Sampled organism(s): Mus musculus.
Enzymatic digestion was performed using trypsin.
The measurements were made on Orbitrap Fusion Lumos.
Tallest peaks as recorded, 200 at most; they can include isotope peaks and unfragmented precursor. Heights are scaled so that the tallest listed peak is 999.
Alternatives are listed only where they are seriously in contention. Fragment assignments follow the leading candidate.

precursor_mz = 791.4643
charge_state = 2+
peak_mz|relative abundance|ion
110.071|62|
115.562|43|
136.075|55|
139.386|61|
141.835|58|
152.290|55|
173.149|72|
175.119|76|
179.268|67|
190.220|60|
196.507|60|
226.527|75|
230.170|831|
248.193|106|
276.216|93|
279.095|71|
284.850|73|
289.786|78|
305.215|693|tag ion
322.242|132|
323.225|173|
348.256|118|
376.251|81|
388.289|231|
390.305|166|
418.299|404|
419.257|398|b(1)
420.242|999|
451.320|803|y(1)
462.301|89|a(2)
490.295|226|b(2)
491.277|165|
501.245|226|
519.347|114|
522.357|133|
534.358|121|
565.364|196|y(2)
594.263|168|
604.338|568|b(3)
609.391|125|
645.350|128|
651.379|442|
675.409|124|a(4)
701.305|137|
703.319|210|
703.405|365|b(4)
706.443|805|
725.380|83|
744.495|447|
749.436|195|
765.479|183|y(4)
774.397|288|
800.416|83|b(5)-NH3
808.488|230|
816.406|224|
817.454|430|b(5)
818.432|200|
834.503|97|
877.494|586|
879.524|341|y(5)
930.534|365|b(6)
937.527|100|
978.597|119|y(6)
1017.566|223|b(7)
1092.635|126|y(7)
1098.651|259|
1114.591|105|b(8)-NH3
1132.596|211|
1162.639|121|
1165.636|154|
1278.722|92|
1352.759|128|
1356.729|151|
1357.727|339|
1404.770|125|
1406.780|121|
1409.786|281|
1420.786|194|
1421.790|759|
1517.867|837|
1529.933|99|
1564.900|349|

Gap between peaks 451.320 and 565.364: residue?
Observed 114.044, residue mass 114.043, matched to asparagine (N).

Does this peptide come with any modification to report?
Yes; a TMTpro tag on the N-terminus and a TMTpro tag on K9.

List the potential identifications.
{"[+304.2071]-NANVNLSNK[+304.2071]": "secure, 99%"}